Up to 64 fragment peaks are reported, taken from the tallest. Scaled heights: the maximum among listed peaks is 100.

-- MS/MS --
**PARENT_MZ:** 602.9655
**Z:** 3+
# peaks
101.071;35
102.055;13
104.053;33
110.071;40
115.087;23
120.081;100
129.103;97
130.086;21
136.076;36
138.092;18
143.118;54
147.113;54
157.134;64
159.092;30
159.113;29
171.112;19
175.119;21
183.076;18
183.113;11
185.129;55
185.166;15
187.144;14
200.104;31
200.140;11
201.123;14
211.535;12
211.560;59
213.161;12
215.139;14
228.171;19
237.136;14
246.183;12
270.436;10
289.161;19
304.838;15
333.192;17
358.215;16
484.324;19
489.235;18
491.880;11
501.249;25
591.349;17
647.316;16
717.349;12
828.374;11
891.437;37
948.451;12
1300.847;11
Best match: KNSSMVLMAQEVAENR
Assignment confidence: 0.90
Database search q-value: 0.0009
From protein: Phosphate acyltransferase (plsX, P71018)
Protein's organism: Bacillus subtilis
Stretches of unproven order: K1-V6, L7-M8, A9-Q10, E11-V12, A13-E14
Peak assignments: [(101.071, "immonium Q"), (102.055, "immonium E"), (104.053, "immonium M"), (175.119, "y(1)"), (200.104, "b(4)-18^2"), (289.161, "y(2)"), (489.235, "y(4)"), (647.316, "b(6)"), (717.349, "y(6)"), (828.374, "y(7)-17"), (891.437, "b(8)")]

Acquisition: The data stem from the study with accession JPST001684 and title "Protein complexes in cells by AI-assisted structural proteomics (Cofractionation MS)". Taxonomy: Bacillus subtilis subsp. subtilis str. 168. Recorded for this sample: strain: 168. Proteolysis: trypsin. Run on Q Exactive.